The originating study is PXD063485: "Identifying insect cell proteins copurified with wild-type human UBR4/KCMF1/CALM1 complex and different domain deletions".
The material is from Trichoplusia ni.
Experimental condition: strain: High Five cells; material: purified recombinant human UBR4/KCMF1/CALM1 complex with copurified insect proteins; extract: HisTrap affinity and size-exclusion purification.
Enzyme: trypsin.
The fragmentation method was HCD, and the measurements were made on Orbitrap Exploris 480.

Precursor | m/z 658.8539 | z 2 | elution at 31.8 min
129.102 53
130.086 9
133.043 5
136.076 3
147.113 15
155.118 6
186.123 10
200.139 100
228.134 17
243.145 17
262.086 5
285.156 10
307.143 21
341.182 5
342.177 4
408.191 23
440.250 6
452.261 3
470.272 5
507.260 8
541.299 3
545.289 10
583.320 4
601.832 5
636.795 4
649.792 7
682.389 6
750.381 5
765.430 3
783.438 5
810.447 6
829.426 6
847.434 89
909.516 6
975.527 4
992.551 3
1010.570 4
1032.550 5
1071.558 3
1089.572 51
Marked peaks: 147.113 [y1], 307.143 [y2], 408.191 [y3], 507.260 [y4], 750.381 [y7], 847.434 [y8], 975.527 [y9], 1032.550 [y10], 1089.572 [y11], 545.289 [y11^2], 601.832 [y12^2], 228.134 [b2], 285.156 [b3], 342.177 [b4], 470.272 [b5], 810.447 [b9], 909.516 [b10], 1010.570 [b11], 129.102 [y1-18], 130.086 [y1-17], 829.426 [y8-18], 1071.558 [y11-18], 452.261 [b5-18], 992.551 [b11-18], 200.139 [a2], 186.123 [int GK], 243.145 [int GGK], 262.086 [int TC(+57.02)], 341.182 [int PGSV], 440.250 [int PGSVV], 541.299 [int PGSVVT], 133.043 [immonium C(cam)]
Rank 1: (+57.02)-GIGGKPGSVVTC(+57.02)K - 0.85; alternatively anything else - 0.15
PTMs: carbamidomethylation on the N-terminus and carbamidomethylation on C12
Precursor mass error: +1.1 ppm
Share of listed intensity explained: 93%
Backbone bonds with an ion: 10 of 12
From protein: DnaJ homolog subfamily A member 2-like (LOC113501015, A0A7E5WAV9)
Organism: Trichoplusia ni
Precursor neutral mass: 1315.693 Da